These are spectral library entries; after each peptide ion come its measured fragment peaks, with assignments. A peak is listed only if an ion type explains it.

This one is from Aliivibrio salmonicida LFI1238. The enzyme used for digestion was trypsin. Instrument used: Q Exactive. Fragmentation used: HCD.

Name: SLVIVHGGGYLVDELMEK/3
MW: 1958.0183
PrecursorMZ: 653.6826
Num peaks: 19
136.076 15 Y immonium
147.113 12 y1
173.129 100 a2
201.123 42 b2
258.145 13 y2-18
276.155 10 y2
300.192 10 b3
358.161 12 internal DEL
407.196 19 y3
520.281 9 y4
649.323 11 y5
724.348 21 y13^2
764.349 26 y6
820.469 9 b9
863.418 20 y7
879.959 8 y16^2
983.531 18 b10
1096.616 7 b11
1310.630 14 y12
Est. probability: 0.99

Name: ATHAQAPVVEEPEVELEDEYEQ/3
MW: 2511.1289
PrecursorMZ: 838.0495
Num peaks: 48
197.128 20 internal PV
199.108 20 internal EP-28
201.123 11 internal VE-28
227.102 72 internal EP
229.118 30 internal VE
243.134 11 internal EL
245.077 25 internal ED
258.108 70 y2-18
259.092 20 y2-17
265.118 10 internal EY-28
276.119 17 y2
293.113 26 internal EY
296.197 9 internal PVV
310.152 16 b3
326.171 40 internal PEV
330.658 7 b7-17^2
337.161 7 internal HAQ
338.133 13 internal EEP-18
339.171 15 b7^2
356.109 10 internal EDE-18
356.144 7 internal EEP
358.160 23 internal VEE
374.119 12 internal EDE
381.188 19 b4
388.705 7 b8^2
408.140 9 internal DEY
408.198 7 internal HAQA
425.239 9 internal PVVE
438.240 8 b9^2
439.182 10 y3
455.213 40 internal VEEP
487.204 10 internal ELED
502.761 8 b10^2
509.246 40 b5
537.183 9 internal EDEY
552.289 11 a6
554.282 10 internal PVVEE
562.273 11 b6-18
568.298 13 internal PEVEL
580.284 100 b6
680.330 7 b13^2
697.341 14 internal PEVELE
748.410 7 a8
776.404 59 b8
875.473 46 b9
1004.515 34 b10
1133.558 62 b11
1359.655 7 b13
Est. probability: 0.99

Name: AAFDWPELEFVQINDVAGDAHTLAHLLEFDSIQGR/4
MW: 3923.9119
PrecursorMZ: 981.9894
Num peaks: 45
274.119 11 internal DW-28
277.118 14 internal EF
284.139 33 internal WP
290.150 18 b3
302.113 20 internal DW
334.139 23 internal AFD
340.186 57 internal PEL
375.202 18 internal FVQ
390.202 15 internal LEF
405.177 64 b4
449.181 12 internal FDW
469.229 63 internal PELE
471.222 11 internal QIND
520.218 13 internal AFDW
546.235 20 internal FDWP
560.315 100 y5
563.261 39 a5
591.256 46 b5
616.298 43 internal PELEF
675.339 21 y6
715.365 28 internal PELEFV
822.412 34 y7
904.477 20 y16^2
904.977 30 y16^2 13C
951.451 43 y8
990.501 30 y18^2
1026.019 45 y19^2
1059.472 13 b9
1064.539 50 y9
1075.553 25 y20^2
1133.066 21 y21^2
1177.624 37 y10
1181.581 13 y22-17^2
1182.078 23 y22-17^2 13C
1190.089 51 y22^2
1246.631 34 y23^2
1302.151 48 y24-17^2
1310.659 19 y24^2
1314.681 44 y11
1360.192 23 y25^2
1385.718 42 y12
1433.728 16 y26^2
1498.793 27 y13
1599.847 17 y14
1807.950 14 y16
Est. probability: 0.99